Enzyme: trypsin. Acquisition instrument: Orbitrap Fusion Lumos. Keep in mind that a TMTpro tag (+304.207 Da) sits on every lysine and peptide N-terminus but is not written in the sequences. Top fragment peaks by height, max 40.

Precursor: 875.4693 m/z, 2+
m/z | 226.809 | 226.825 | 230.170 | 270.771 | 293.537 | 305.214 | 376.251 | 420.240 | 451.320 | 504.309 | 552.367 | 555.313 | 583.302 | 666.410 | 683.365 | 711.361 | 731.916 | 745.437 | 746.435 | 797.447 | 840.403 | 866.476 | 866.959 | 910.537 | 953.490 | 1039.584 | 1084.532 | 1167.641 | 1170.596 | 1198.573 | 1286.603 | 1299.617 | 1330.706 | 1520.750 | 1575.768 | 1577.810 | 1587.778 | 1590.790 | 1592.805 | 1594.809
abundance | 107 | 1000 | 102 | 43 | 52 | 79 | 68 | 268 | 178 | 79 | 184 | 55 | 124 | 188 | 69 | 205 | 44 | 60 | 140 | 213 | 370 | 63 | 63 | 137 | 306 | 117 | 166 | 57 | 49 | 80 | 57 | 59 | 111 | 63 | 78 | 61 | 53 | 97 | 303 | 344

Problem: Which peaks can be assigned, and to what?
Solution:
305.214  cleaved tag
420.240  b1
451.320  y1
552.367  y2
555.313  a2
583.302  b2
666.410  y3
683.365  a3
711.361  b3
797.447  y4
840.403  b4
866.476  precursor-H2O^2
866.959  precursor-NH3^2
910.537  y5
953.490  b5
1039.584  y6
1084.532  b6
1167.641  y7
1198.573  b7
1299.617  b8
1330.706  y8

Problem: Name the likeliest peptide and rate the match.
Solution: DYQELMNTK
Assignment confidence: 0.99
Next best: none

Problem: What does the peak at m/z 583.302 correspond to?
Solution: That peak, m/z 583.302, is b2: the first 2 residues (DY), charge 1+.

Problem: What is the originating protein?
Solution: Keratin, type II cytoskeletal 1 (KRT1, P04264, Homo sapiens), residues 464 to 472.